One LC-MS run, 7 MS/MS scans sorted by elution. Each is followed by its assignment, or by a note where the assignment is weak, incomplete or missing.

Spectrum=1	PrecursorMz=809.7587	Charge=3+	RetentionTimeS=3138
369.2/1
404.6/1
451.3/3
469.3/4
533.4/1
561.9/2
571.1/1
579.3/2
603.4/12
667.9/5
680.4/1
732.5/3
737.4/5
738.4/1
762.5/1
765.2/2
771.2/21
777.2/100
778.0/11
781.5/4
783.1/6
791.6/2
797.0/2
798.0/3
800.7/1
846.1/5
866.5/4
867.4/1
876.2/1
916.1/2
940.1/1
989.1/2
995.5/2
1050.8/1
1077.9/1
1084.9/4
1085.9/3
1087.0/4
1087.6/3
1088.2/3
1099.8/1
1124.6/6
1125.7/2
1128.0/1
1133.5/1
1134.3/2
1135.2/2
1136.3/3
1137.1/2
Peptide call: [TMTpro]-K[TMTpro]AEGAGT[Phospho]EEEGTQK[TMTpro]
Certainty: near certain
Modifications: a TMTpro tag on the N-terminus, a TMTpro tag on K1, phosphorylation on T7 and a TMTpro tag on K14; Elemental formula: C81[13C]21H171N20[15N]6O38P; Error: +1.3 ppm
Identified fragments: 451.3 [y1] | 866.5 [y5] | 995.5 [y6] | 1124.6 [y7] | 469.3 [b3^2+] | 781.5 [b9^2+] | 989.1 [b13^2+] | 791.6 [b2-17] | 603.4 [b7-98^2+] | 667.9 [b8-98^2+] | 732.5 [b9-98^2+] | 777.2 [parent-98^3+] | 867.4 [y5 iso1] | 1125.7 [y7 iso1]

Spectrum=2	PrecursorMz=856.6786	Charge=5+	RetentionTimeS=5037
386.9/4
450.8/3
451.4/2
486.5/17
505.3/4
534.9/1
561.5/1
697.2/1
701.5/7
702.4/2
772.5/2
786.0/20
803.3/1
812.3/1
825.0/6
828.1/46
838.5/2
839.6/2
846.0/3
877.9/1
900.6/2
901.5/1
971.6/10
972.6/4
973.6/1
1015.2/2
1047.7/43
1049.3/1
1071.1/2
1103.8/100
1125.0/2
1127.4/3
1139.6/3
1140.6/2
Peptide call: [TMTpro]-EAPVAQAPAPPPGQK[TMTpro]PAGDAAAGSGSGVLGRPVMEK[TMTpro] as its M+1 isotope
Certainty: very likely
Modifications: a TMTpro tag on the N-terminus, a TMTpro tag on K15 and a TMTpro tag on K36; Elemental formula: C169[13C]21H312N46[15N]6O56S
Identified fragments: 451.4 [y1] | 1015.2 [y26^3+] | 1047.7 [y27^3+] | 505.3 [b2] | 701.5 [b4] | 772.5 [b5] | 386.9 [b5^2+] | 900.6 [b6] | 450.8 [b6^2+] | 971.6 [b7] | 486.5 [b7^2+] | 1139.6 [b9] | 702.4 [b4 iso1] | 901.5 [b6 iso1] | 972.6 [b7 iso1] | 1140.6 [b9 iso1]

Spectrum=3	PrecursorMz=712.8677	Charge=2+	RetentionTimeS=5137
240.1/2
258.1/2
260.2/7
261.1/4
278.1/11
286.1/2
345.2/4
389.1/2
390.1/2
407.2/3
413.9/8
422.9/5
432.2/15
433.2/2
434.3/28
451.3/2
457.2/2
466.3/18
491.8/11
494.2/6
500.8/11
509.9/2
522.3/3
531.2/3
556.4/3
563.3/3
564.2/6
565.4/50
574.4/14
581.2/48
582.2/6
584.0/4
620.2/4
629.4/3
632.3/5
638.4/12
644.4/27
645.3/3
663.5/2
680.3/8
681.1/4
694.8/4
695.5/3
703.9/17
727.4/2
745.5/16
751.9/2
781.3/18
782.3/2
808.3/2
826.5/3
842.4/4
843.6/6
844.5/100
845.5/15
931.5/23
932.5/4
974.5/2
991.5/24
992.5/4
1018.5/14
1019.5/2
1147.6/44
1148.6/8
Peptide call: [TMTpro]-EPITVSSEQM
Certainty: near certain
Modifications: a TMTpro tag on the N-terminus; Elemental formula: C54[13C]7H102N12[15N]2O22S; Error: +1.3 ppm
Identified fragments: 278.1 [y2] | 407.2 [y3] | 494.2 [y4] | 581.2 [y5] | 680.3 [y6] | 781.3 [y7] | 991.5 [y9] | 434.3 [b1] | 531.2 [b2] | 644.4 [b3] | 745.5 [b4] | 844.5 [b5] | 931.5 [b6] | 1018.5 [b7] | 1147.6 [b8] | 260.2 [y2-18] | 389.1 [y3-18] | 390.1 [y3-17] | 563.3 [y5-18] | 564.2 [y5-17] | 974.5 [y9-17] | 727.4 [b4-18] | 826.5 [b5-18] | 703.9 [parent-18^2+] | 582.2 [y5 iso1] | 645.3 [b3 iso1] | 681.1 [y6 iso1] | 782.3 [y7 iso1] | 845.5 [b5 iso1] | 932.5 [b6 iso1] | 992.5 [y9 iso1] | 1019.5 [b7 iso1] | 1148.6 [b8 iso1]

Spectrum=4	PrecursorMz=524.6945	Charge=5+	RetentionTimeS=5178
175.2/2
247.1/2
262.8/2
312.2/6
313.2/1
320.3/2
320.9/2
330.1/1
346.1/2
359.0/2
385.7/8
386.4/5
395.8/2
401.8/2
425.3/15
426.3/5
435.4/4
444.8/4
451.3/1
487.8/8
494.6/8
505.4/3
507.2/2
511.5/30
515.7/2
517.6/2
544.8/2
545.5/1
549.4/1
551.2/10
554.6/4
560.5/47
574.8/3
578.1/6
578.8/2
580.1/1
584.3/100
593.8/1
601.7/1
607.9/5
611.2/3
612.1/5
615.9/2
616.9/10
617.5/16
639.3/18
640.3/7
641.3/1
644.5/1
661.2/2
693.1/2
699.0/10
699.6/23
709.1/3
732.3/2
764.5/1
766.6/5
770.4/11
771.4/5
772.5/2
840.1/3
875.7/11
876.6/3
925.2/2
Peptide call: [TMTpro]-K[TMTpro]IHSQEEAFAVMDVLHR as its M+1 isotope
Certainty: near certain
Modifications: a TMTpro tag on the N-terminus and a TMTpro tag on K1; Elemental formula: C104[13C]14H190N28[15N]4O32S
Identified fragments: 312.2 [y2] | 425.3 [y3] | 262.8 [y4^2+] | 639.3 [y5] | 320.3 [y5^2+] | 770.4 [y6] | 385.7 [y6^2+] | 435.4 [y7^2+] | 709.1 [y12^2+] | 494.6 [b3^2+] | 766.6 [b8^2+] | 511.5 [b8^3+] | 840.1 [b9^2+] | 560.5 [b9^3+] | 875.7 [b10^2+] | 584.3 [b10^3+] | 617.5 [b11^3+] | 426.3 [y3 iso1] | 640.3 [y5 iso1] | 771.4 [y6 iso1]

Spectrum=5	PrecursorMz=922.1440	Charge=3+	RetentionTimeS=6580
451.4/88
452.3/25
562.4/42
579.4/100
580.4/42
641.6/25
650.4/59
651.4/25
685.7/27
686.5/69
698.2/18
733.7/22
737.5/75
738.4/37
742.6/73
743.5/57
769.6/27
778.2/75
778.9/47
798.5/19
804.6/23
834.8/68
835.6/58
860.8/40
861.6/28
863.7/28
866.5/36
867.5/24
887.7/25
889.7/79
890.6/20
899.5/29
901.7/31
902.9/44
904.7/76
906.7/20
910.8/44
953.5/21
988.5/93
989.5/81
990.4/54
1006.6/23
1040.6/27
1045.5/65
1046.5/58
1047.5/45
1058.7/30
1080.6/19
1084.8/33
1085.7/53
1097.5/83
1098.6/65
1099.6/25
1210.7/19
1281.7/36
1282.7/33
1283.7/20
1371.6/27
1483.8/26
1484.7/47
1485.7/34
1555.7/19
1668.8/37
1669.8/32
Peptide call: [TMTpro]-SFC[Carbamidomethyl]SMAGPN[Deamidated]LIAIGSSESAQK[TMTpro]
Certainty: very likely
Modifications: a TMTpro tag on the N-terminus, carbamidomethylation on C3, deamidation on N9 and a TMTpro tag on K21; Elemental formula: C106[13C]14H196N26[15N]4O39S2; Error: +1.2 ppm
Identified fragments: 451.4 [y1] | 579.4 [y2] | 650.4 [y3] | 737.5 [y4] | 866.5 [y5] | 953.5 [y6] | 1040.6 [y7] | 1097.5 [y8] | 1210.7 [y9] | 1281.7 [y10] | 641.6 [y10^2+] | 698.2 [y11^2+] | 860.8 [y14^2+] | 988.5 [b6] | 1045.5 [b7] | 685.7 [b10^2+] | 1483.8 [b11] | 742.6 [b11^2+] | 778.2 [b12^2+] | 834.8 [b13^2+] | 906.7 [b15^2+] | 1080.6 [y8-17] | 899.5 [b5-18] | 452.3 [y1 iso1] | 580.4 [y2 iso1] | 651.4 [y3 iso1] | 738.4 [y4 iso1] | 867.5 [y5 iso1] | 1098.6 [y8 iso1] | 1282.7 [y10 iso1]

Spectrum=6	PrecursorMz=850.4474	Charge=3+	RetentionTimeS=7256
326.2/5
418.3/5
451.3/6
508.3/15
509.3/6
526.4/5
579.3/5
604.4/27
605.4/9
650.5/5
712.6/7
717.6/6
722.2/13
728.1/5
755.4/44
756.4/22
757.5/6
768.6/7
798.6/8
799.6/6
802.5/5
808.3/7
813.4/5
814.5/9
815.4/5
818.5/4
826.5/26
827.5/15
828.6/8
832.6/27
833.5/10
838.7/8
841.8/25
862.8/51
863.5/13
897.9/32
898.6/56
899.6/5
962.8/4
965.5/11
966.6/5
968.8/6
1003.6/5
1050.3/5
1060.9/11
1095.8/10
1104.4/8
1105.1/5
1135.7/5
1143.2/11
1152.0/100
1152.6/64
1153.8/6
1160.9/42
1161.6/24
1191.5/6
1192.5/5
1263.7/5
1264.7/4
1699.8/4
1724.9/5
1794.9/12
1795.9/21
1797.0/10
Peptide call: [TMTpro]-LSVPTYGLQC[Carbamidomethyl]TQAAPLDSIPN
Certainty: very likely
Modifications: a TMTpro tag on the N-terminus and carbamidomethylation on C10; Elemental formula: C106[13C]7H182N26[15N]2O36S; Error: +1.4 ppm
Identified fragments: 755.4 [y7] | 826.5 [y8] | 418.3 [b1] | 604.4 [b3] | 802.5 [b5] | 965.5 [b6] | 1135.7 [b8] | 1263.7 [b9] | 712.6 [b10^2+] | 862.8 [b13^2+] | 1794.9 [b14] | 897.9 [b14^2+] | 1060.9 [b17^2+] | 1160.9 [b19^2+] | 326.2 [y3-17] | 808.3 [y8-18] | 1152.0 [b19-18^2+] | 605.4 [b3 iso1] | 756.4 [y7 iso1] | 827.5 [y8 iso1] | 966.6 [b6 iso1] | 1264.7 [b9 iso1]

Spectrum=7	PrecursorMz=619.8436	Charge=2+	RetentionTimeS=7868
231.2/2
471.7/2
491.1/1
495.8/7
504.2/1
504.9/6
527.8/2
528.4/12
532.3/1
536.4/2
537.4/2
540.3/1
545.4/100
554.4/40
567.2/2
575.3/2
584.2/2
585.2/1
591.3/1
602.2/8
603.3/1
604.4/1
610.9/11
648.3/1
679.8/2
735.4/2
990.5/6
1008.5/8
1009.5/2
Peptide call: [TMTpro]-WLMDGTVL
Certainty: likely
Identified fragments: 735.4 [b3] | 1008.5 [b6] | 990.5 [b6-18] | 610.9 [parent-18^2+] | 1009.5 [b6 iso1]

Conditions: The sample was taken from Rattus norvegicus. Sample details: strain: Sprague Dawley; material: supraoptic nucleus (neuronal cell bodies); group: treatments mixed within TMT plex: control and 48 h water deprivation; fraction: 12. Peptides were generated by digestion with trypsin. Tandem mass spectra were obtained on Orbitrap Fusion Lumos by means of CID fragmentation. Fragments were measured at unit resolution, so match them within 0.5 m/z.